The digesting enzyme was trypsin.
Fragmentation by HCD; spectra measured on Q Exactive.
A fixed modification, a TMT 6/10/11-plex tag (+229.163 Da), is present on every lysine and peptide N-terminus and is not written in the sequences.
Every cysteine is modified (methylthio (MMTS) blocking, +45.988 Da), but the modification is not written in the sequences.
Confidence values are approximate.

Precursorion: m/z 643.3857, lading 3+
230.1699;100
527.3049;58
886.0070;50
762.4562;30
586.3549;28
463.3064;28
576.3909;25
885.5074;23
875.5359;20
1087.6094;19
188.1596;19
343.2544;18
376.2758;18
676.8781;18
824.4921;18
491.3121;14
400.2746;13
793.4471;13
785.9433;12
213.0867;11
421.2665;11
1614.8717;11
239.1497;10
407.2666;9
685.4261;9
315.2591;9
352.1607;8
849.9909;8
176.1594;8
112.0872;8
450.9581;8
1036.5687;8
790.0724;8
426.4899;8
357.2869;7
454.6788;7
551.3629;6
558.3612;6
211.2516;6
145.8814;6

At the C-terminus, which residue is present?
The residue is lysine (K).

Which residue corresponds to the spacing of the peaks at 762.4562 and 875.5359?
The match is leucine or isoleucine (L/I): gap 113.0797, residue mass 113.0841.

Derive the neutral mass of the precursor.
By the relation M = (m/z − 1.00728) × 3, M is 1927.135 Da.

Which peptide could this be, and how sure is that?
LGWVRPDLGELSK (confidence 0.99)

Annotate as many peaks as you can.
230.1699,tag ion
527.3049,b7++
762.4562,y5
586.3549,b3
463.3064,y2
576.3909,y3
875.5359,y6
1087.6094,y8
343.2544,b1
376.2758,y1
676.8781,b10++
824.4921,b5-NH3
400.2746,b2
793.4471,y12++
213.0867,internal-PD
421.2665,b5++
685.4261,b4
315.2591,a1
112.0872,immonium R-NH3
1036.5687,b7-NH3
558.3612,a3

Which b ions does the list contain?
b1, b2, b3, b4, b5, b7 and b10.

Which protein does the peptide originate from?
NADH dehydrogenase [ubiquinone] 1 alpha subcomplex subunit 8 (NDUFA8, A0A5F9CHM8), residues 131 to 143.

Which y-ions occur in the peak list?
y1, y2, y3, y5, y6, y8 and y12.

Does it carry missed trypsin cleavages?
None present.